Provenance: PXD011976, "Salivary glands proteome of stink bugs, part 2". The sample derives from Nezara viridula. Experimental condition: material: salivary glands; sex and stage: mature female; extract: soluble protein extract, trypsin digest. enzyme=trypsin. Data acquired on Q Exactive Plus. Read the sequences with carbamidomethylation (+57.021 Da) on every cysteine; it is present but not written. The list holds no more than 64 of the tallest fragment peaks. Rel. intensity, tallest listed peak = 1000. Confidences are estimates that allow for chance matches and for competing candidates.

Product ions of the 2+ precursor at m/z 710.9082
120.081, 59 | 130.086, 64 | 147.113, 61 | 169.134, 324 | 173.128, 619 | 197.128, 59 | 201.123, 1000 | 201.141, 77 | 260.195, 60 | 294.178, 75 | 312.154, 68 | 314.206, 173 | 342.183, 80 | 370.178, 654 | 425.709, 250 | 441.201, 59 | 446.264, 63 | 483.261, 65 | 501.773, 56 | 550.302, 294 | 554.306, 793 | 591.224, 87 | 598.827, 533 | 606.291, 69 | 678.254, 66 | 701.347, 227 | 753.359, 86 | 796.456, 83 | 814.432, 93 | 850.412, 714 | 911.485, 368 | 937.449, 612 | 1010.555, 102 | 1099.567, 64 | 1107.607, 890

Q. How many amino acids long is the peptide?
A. It has 12 residues.

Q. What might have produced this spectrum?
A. SLIPVDELFLFK
Est. probability: 99%
Alternative assignments: -

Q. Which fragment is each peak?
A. immonium F = 120.081, y1-NH3 = 130.086, y1 = 147.113, internal PV-CO = 169.134, a2 = 173.128, internal PV = 197.128, b2 = 201.123, y2 = 294.178, internal PVD = 312.154, b3 = 314.206, y9++ = 554.306, internal PVDELF = 701.347, y6 = 796.456, y7 = 911.485, y8 = 1010.555, y9 = 1107.607